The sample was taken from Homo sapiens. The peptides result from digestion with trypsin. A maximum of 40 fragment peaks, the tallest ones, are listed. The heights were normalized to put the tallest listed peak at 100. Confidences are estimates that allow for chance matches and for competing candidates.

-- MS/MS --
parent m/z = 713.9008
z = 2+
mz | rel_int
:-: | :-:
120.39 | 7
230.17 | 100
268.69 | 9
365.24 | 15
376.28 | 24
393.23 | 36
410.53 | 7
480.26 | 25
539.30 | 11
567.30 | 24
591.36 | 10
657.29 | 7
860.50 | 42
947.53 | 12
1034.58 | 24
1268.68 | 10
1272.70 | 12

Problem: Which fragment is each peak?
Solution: 376.28: y1, 591.36: y4, 860.50: y7, 947.53: y8, 393.23: b1, 480.26: b2, 567.30: b3, 365.24: a1, 539.30: a3, 230.17: intact tag

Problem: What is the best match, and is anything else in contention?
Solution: [+229.1629]-YSSPTAGSAK[+229.1629]
Chance of being right: 99%

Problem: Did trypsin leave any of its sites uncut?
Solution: None.

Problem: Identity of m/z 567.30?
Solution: The ion observed at m/z 567.30 is b3. It represents the first 3 residues (YSS), charge 1+.

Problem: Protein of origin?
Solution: Retinoblastoma-like protein 1 (RBL1, P28749), residues 648 to 657.

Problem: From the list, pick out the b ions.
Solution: b1, b2 and b3.